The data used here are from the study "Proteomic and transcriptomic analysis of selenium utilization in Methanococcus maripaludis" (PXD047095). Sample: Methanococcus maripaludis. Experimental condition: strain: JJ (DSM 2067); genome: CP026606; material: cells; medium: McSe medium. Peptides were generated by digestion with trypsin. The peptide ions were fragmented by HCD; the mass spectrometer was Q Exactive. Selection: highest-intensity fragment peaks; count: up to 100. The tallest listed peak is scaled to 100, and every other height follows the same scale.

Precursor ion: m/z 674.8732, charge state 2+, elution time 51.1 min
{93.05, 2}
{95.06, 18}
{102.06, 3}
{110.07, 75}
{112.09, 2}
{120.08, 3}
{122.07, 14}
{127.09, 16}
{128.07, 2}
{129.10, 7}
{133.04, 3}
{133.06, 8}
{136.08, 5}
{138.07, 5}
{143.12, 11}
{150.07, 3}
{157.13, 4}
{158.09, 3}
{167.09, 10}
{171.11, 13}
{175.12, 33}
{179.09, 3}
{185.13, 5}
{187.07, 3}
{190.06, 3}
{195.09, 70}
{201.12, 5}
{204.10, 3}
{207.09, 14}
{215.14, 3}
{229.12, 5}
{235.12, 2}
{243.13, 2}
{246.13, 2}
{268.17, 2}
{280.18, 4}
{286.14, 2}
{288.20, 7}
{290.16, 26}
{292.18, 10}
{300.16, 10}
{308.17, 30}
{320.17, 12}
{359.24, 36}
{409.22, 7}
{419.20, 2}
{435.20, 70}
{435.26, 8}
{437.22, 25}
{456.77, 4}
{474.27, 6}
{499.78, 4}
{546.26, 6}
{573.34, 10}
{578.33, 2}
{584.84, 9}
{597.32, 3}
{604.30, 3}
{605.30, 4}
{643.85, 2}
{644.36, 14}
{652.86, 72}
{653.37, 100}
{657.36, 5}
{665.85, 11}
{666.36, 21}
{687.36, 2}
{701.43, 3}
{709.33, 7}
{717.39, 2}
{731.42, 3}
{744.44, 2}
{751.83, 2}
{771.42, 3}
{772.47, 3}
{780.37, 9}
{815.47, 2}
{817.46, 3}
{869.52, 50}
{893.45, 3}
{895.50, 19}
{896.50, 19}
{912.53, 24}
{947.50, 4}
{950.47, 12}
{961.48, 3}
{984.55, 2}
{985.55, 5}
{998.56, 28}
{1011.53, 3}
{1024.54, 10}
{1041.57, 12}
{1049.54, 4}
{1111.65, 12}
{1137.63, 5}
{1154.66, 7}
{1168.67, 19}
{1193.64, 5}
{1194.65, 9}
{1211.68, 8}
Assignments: [(175.12, "y1"), (288.20, "y2"), (359.24, "y3"), (474.27, "y4"), (573.34, "y5"), (701.43, "y6"), (772.47, "y7"), (869.52, "y8"), (435.26, "y8++"), (1041.57, "y9"), (1154.66, "y10"), (1211.68, "y11"), (195.09, "b2"), (308.17, "b3"), (158.09, "y1-NH3"), (1024.54, "y9-NH3"), (1137.63, "y10-NH3"), (1194.65, "y11-NH3"), (290.16, "b3-H2O"), (167.09, "a2"), (280.18, "a3"), (666.36, "parent-NH3++"), (286.14, "int(VDA)"), (300.16, "int(DAI)"), (110.07, "immonium H"), (112.09, "immonium R-NH3")]
Peptide call: HGID(+57.02)PAKVDAIR, probability 0.90
Mods: carbamidomethylation on D4
Calculated monoisotopic mass: 1347.7259 Da
Precursor mass error: +4.4 ppm
Explained intensity: 39%
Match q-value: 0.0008
Source protein: 5,10-methylenetetrahydromethanopterin reductase (mer, A0A7J9P8K4)
Residues: 237-248
Organism: Methanococcus maripaludis
Measured neutral mass: 1347.732 Da
Residues the ladder does not order: none